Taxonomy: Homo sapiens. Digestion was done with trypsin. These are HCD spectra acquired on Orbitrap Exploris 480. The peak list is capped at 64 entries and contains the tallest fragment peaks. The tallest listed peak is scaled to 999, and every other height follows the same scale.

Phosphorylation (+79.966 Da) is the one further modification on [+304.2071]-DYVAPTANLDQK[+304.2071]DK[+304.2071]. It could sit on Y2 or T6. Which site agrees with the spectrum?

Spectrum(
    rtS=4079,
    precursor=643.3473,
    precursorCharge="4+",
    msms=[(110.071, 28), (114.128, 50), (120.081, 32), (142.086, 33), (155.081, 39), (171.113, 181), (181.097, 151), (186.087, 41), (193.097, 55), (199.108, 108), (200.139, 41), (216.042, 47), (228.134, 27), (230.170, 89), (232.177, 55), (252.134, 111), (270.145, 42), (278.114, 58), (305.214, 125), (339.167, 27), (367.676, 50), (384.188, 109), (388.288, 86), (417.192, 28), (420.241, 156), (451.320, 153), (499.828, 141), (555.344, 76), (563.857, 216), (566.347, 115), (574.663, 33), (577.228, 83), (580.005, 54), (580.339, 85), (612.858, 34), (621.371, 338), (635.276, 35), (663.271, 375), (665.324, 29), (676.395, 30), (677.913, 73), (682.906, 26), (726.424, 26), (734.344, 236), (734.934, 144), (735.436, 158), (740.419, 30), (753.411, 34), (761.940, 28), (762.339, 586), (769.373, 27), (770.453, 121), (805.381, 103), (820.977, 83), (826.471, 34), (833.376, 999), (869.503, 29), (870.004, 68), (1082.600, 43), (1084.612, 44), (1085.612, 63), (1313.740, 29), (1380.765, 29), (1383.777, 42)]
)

[+304.2071]-DY[+79.9663]VAPTANLDQK[+304.2071]DK[+304.2071], modified at Y2. Supporting ion data: b2 at 663.271, b3 at 762.339 and b4 at 833.376. Fit: Y2, not T6.

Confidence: confident
Assignments: 171.113 is internal VA | 181.097 is internal PT-H2O | 186.087 is internal AN | 199.108 is internal PT | 200.139 is internal NL-CO | 216.042 is imm(Y(ph)) | 228.134 is internal NL | 252.134 is internal APT-H2O | 270.145 is internal APT | 305.214 is intact tag | 384.188 is internal PTAN | 420.241 is b1 | 451.320 is y1 | 499.828 is y3^2 | 555.344 is y4-NH3^2 | 563.857 is y4^2 | 566.347 is y2 | 580.005 is y10^3 | 580.339 is y10^3 M+1 | 612.858 is y5-NH3^2 | 621.371 is y5^2 | 635.276 is a2 | 663.271 is b2 | 676.395 is internal DQK[+304.2071] | 677.913 is y6^2 | 726.424 is y7-NH3^2 | 734.344 is a3 | 734.934 is y7^2 | 735.436 is y7^2 M+1 | 761.940 is y8-NH3^2 | 762.339 is b3 | 770.453 is y8^2 | 805.381 is a4 | 820.977 is y9^2 | 833.376 is b4 | 869.503 is y10^2